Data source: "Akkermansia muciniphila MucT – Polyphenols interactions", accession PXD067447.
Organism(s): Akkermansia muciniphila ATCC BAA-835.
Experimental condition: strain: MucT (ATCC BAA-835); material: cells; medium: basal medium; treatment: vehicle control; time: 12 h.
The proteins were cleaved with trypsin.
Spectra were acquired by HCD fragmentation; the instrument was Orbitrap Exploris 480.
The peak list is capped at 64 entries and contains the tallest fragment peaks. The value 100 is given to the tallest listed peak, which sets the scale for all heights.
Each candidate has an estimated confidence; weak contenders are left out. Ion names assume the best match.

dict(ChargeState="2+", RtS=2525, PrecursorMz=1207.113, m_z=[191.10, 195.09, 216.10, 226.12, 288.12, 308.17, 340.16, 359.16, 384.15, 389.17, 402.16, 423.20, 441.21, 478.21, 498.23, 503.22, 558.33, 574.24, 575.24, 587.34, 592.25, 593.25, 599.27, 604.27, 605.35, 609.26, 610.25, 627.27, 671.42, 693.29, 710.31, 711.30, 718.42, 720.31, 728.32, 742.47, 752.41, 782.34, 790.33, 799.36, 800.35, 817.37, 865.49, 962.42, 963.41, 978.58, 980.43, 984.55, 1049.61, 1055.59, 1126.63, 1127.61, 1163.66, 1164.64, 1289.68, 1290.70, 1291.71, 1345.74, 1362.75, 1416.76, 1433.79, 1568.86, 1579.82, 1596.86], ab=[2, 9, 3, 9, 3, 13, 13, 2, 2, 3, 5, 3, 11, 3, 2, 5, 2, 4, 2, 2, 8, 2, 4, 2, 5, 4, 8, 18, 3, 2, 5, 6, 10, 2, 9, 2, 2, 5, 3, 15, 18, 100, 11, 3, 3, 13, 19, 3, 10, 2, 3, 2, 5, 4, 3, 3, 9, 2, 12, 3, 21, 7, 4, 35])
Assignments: y2 +TA at 191.10, y5 +TGE at 478.21, y6 +N at 592.25, y8 +PQ at 817.37, y9 +Y at 980.43, b2 +GH at 195.09, b3 +I at 308.17, b6 +PSL at 605.35, b7 +L at 718.42, b8 +F at 865.49, b9 +L at 978.58, b10 +A at 1049.61, b11 +N at 1163.66, b12 +Q at 1291.71, b13 +A at 1362.75, b14 +A at 1433.79, b15 +Y at 1596.86, y4-H2O at 359.16, y6-H2O at 574.24, y8-H2O at 799.36, y8-NH3 at 800.35, y9-H2O at 962.42, y9-NH3 at 963.41, b6-H2O at 587.34, b14-NH3 at 1416.76, b15-NH3 at 1579.82, a15 at 1568.86, int NT at 216.10, int PQ at 226.12, int TGE at 288.12, int PQN at 340.16, int NTGE at 402.16, int PQNT at 441.21, int PQNTG at 498.23, int PSLLF at 558.33, int PQNTGE at 627.27, int PSLLFL at 671.42
Top hit: GHIPSLLFLANQAAYPQNTGETA - 99%
Modified residues: none; Share of listed intensity explained: 82%; Cleavages seen: 15 of 22; From protein: Sel1 domain protein repeat-containing protein (Amuc_2163, B2UPU2); Position in protein: 607-629; Specificity: one end was not made by the enzyme